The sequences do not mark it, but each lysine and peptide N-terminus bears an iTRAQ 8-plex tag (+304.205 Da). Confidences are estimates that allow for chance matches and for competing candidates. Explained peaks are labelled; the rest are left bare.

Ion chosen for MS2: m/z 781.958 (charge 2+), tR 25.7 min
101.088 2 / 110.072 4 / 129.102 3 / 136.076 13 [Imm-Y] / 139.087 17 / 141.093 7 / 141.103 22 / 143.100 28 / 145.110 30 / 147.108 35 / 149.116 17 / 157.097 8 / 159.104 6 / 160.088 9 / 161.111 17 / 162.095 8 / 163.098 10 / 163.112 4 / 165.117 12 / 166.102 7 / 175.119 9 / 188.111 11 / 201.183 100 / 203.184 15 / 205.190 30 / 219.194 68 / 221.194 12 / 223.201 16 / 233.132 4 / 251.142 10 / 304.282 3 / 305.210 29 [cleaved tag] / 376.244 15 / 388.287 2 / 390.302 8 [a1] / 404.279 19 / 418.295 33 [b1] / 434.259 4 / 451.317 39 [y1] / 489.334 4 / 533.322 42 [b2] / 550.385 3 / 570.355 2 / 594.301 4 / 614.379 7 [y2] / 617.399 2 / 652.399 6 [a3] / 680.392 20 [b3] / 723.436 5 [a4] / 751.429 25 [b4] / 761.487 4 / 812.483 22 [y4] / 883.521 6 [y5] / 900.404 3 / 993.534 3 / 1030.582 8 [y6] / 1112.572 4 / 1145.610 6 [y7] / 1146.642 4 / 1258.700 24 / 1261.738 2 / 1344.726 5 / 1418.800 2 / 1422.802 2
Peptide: LDFAPTYK, confident
Modifications: only the fixed ones | Monoisotopic mass: 1561.8966 Da | Share of listed intensity explained: 30% | Bonds covered: 6 of 7 | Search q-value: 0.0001 | Order not fixed by the main ion series: P5-T6

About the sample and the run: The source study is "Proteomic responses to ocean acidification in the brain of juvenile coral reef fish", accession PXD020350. Organism: Acanthochromis polyacanthus. Sample conditions: material: whole brain; time: juvenile, 5 weeks old; extract: protein, tryptic peptides, SCX fractionated; mixed channels: control and elevated CO2 (short-term, long-term, inter-generational) for sensitive and tolerant parental phenotypes. Digestion of the proteins employed trypsin. Measured on Q Exactive HF.